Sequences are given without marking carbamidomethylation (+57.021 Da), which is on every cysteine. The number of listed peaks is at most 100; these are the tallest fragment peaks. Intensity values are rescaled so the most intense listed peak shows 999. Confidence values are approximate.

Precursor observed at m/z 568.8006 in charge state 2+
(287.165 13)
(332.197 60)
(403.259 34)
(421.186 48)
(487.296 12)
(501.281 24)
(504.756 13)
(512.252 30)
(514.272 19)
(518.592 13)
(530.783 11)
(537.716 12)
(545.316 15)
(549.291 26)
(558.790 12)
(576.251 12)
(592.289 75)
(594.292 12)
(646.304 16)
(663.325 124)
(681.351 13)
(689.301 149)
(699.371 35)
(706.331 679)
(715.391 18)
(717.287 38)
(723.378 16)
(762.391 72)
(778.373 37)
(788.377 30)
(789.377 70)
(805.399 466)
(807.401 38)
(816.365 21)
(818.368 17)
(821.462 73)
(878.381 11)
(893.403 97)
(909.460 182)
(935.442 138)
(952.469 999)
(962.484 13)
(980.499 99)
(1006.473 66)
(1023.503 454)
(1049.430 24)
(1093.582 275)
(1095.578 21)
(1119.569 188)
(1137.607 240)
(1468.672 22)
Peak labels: y(3)+ +MDR = 421.186 | y(4)+ +K[Carbamyl] = 592.289 | y(5)+ +N = 706.331 | y(6)+ +V = 805.399 | y(7)+ +F = 952.469 | y(8)+ +A = 1023.503 | y(8)++ = 512.252 | b(3)+ +IAF = 332.197 | b(5)+ +VN = 545.316 | b(8)+ +K[Carbamyl]MD = 962.484 | y(5)-NH3+ = 689.301 | y(6)-NH3+ = 788.377 | y(7)-NH3+ = 935.442 | y(8)-NH3+ = 1006.473
Likeliest peptide: IAFVNK[Carbamyl]MDR
Est. probability: 90%
Precursor mass error: +5.1 ppm | Cleavages seen: 7 of 8 | Taxon: Escherichia coli | Measured neutral mass: 1135.587 Da

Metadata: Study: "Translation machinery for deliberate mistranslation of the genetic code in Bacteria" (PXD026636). The sample comes from Escherichia coli. Experimental condition: material: affinity-purified GFP-mCherry reporter protein; extract: trypsin and chymotrypsin digest. The proteins underwent trypsin digestion. MS/MS acquired on timsTOF Pro.